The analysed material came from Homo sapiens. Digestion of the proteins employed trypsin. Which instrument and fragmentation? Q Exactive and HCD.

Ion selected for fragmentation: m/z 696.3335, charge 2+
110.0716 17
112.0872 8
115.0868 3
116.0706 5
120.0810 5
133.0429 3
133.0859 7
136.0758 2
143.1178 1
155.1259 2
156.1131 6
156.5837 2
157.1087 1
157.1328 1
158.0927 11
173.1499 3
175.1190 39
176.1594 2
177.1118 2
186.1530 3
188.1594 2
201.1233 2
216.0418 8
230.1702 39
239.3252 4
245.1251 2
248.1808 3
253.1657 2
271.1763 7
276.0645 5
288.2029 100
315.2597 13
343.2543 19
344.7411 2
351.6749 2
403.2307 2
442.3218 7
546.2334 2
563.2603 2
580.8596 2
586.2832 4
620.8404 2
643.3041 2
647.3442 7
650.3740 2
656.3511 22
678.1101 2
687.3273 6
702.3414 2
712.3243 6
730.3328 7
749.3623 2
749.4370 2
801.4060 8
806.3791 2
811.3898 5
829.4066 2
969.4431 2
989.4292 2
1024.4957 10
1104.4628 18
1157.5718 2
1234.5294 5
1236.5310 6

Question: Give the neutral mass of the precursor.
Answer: 1390.652 Da. Working: subtract the proton mass 1.00728 from the m/z, then multiply by 2.

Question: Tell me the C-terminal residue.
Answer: R, arginine.

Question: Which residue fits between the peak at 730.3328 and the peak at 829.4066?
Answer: The difference is 99.0738, which corresponds to valine (V), residue mass 99.0684.

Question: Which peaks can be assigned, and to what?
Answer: 112.0872 (immonium R-NH3), 133.0429 (immonium C(cam)), 136.0758 (immonium Y), 157.1087 (y1-H2O), 158.0927 (y1-NH3), 175.1190 (y1), 216.0418 (immonium Y(ph)), 230.1702 (whole tag), 271.1763 (y2-NH3), 276.0645 (int. C[Carbamidomethyl]D), 288.2029 (y2), 315.2597 (a1), 343.2543 (b1), 403.2307 (y3), 546.2334 (y4-NH3), 563.2603 (y4), 586.2832 (b2), 643.3041 (b3), 647.3442 (parent-H3PO4++), 687.3273 (parent-H2O++), 702.3414 (a4), 712.3243 (b4-H2O), 730.3328 (b4), 749.3623 (y6), 801.4060 (a5), 806.3791 (y7), 811.3898 (b5-H2O), 829.4066 (b5), 989.4292 (b6), 1104.4628 (b7)

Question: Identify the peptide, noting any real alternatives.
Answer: {"[TMT6plex]-LY[Phospho]GSVC[Carbamidomethyl]DLR": "confident"}

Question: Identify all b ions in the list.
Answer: b1, b2, b3, b4, b5, b6 and b7.

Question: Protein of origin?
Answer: Tandem C2 domains nuclear protein (TC2N, Q8N9U0), residues 153 to 161.

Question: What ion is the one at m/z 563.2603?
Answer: Assignment for m/z 563.2603: y4, i.e. the last 4 residues (CDLR), charge 1+.

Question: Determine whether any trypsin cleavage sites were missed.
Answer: No missed sites.